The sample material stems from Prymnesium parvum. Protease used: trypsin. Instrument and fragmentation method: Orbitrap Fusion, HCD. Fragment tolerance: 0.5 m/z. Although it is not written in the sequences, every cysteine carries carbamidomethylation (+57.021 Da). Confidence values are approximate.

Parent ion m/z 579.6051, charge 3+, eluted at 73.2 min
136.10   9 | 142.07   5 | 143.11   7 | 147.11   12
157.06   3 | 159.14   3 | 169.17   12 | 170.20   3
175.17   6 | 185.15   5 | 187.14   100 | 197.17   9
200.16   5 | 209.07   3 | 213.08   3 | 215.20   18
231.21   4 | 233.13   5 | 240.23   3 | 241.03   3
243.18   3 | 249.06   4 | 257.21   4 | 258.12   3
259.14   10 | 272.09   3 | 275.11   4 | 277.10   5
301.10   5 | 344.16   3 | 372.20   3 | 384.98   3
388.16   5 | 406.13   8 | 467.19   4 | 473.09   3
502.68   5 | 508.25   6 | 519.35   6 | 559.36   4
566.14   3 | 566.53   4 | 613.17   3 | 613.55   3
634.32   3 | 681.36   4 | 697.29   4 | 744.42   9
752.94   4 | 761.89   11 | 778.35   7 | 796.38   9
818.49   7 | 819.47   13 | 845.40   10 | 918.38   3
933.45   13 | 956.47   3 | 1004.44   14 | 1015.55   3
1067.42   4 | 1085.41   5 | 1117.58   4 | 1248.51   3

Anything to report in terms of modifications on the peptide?
Modifications to report: none.

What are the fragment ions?
187.14 (a(2)); 215.20 (b(2)); 1004.44 (y(8)); 933.45 (y(7)); 147.11 (y(1)); 761.89 (y(12)++); 197.17 (b(2)-H2O); 136.10 (imm(Y)); 796.38 (y(6)); 778.35 (y(6)-H2O); 818.49 (y(13)++); 275.11 (y(2)); 681.36 (y(5)); 257.21 (y(2)-H2O); 697.29 (y(11)++); 467.19 (y(7)++); 559.36 (y(9)++); 1117.58 (y(9)); 344.16 (b(3))

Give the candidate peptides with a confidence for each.
TLEEFIAHDDQYQK (99%)

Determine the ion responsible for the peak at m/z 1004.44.
m/z 1004.44: y(8), the last 8 residues (AHDDQYQK), charge 1+.

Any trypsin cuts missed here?
Missed sites: 0.